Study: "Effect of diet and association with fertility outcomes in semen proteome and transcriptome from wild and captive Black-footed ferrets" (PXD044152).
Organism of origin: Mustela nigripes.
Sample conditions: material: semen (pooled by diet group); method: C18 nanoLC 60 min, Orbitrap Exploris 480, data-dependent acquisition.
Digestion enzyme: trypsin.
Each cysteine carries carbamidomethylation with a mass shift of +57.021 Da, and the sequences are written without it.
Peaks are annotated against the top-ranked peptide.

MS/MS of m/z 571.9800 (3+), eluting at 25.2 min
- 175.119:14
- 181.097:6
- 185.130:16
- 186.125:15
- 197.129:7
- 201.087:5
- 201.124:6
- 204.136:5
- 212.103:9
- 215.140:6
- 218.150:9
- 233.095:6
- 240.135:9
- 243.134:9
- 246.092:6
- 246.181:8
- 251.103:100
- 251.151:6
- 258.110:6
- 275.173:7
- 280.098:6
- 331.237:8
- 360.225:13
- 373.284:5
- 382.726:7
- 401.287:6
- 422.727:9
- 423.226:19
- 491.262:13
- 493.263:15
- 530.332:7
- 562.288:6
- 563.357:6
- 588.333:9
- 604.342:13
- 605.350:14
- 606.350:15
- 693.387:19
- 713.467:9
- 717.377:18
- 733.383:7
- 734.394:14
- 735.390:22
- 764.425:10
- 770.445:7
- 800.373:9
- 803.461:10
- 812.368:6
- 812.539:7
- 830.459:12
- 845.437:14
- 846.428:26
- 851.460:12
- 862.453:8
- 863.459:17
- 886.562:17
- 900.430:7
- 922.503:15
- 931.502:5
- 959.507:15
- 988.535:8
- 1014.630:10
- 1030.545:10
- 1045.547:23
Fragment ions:
693.39 y5
863.46 b8
186.13 a2
922.50 y8
175.12 y1
851.46 y7
764.43 y6
530.33 y4
401.29 y3
Best match: NVHKDVVASAYEIIR, 90%
Modified residues: none; Chemical formula: C76H124N22O23; Precursor mass error: -1.6 ppm; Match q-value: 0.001; Measured neutral mass: 1712.918 Da
Looks chimeric with: LAELEEALQK, charge 2, m/z 572.32; its peaks: b2 185.13, y2 275.17, y5 588.33, y6 717.38, y7 830.46, y8 959.51, y9 1030.55